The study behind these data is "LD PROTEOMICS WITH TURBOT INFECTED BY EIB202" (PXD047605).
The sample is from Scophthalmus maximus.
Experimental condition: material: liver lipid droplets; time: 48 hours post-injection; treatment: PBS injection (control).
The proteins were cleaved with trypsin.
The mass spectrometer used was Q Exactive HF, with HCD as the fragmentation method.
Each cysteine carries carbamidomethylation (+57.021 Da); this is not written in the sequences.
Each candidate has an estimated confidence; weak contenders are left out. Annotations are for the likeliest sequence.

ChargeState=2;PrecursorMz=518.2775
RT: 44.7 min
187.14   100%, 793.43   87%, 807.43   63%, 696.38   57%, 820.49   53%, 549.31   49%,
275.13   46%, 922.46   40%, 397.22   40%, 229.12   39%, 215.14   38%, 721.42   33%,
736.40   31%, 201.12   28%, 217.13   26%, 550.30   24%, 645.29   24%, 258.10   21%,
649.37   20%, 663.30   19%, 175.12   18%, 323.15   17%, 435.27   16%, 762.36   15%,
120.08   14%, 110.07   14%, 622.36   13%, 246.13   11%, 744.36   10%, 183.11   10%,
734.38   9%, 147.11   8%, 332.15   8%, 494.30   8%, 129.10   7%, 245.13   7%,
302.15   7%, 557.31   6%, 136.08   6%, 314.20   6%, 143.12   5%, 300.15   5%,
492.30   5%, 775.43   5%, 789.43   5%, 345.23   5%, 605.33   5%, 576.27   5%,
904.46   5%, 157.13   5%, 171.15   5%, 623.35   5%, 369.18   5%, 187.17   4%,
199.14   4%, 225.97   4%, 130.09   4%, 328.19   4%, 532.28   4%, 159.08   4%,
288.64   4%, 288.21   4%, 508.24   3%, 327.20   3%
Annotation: 175.12 = y1; 288.21 = y2; 435.27 = y3; 550.30 = y4; 649.37 = y5; 736.40 = y6; 807.43 = y7; 922.46 = y8; 229.12 = b2; 300.15 = b3; 532.28 = y4-H2O; 789.43 = y7-H2O; 904.46 = y8-H2O; 369.18 = b4-H2O; 201.12 = a2; 120.08 = imm F
Interpretation: LDASVDFLR
Estimated confidence: confident
Mods: none
Molecular formula: C46H74N12O15
Monoisotopic mass: 1034.5397 Da
Precursor mass error: +0.8 ppm
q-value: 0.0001
Measured neutral mass: 1034.540 Da
Order taken from the database: none
Probably co-isolated: HHPFGSVPFGFGIR [z=3] - 275.13 = b2; 345.23 = y3; 492.30 = y4; 549.31 = y5; 576.27 = b5; 663.30 = b6; 696.38 = y6; 762.36 = b7; 793.43 = y7